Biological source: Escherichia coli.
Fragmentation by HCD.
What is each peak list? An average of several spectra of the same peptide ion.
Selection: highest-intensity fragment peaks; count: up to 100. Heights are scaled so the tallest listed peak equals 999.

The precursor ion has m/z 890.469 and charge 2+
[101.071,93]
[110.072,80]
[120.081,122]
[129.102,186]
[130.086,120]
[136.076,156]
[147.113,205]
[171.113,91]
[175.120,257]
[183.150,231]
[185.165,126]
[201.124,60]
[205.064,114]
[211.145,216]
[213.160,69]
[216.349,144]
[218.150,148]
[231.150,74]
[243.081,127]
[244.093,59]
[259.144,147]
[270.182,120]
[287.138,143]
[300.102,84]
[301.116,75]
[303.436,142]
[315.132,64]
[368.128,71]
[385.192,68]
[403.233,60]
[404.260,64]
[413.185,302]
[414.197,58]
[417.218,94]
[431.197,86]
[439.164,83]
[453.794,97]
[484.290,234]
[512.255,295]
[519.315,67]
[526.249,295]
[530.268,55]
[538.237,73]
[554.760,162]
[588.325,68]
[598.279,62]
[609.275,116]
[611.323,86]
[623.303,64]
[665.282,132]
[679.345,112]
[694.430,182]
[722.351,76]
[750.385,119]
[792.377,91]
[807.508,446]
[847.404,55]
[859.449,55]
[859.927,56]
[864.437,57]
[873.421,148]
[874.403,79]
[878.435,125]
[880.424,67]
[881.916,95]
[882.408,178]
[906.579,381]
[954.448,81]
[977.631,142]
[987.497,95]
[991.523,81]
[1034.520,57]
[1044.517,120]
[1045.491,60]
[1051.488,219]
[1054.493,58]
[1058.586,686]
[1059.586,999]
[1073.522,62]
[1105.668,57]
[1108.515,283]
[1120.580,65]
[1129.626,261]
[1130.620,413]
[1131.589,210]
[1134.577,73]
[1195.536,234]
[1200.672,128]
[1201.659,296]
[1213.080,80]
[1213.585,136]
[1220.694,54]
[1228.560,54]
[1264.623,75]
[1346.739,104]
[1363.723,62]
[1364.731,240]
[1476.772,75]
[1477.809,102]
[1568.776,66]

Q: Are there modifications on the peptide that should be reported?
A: Yes. The peptide carries the following: oxidation on M4.

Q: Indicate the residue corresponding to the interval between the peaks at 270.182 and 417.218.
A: The spacing of 147.036 matches methionine (M) with oxidation, whose residue mass is 147.035.

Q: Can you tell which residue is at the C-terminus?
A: Arginine (R)

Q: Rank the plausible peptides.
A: IVGM[Oxidation]YAAPSGSTLLIDR
Confidence: 99%

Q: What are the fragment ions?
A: y10 1058.586; y11 1129.626; y1 175.120; imm(Y) 136.076; a2 185.165; b3 270.182; b4 417.218; b7 722.351; b13 1264.623; b2 213.160; y13 1363.723; y3 403.233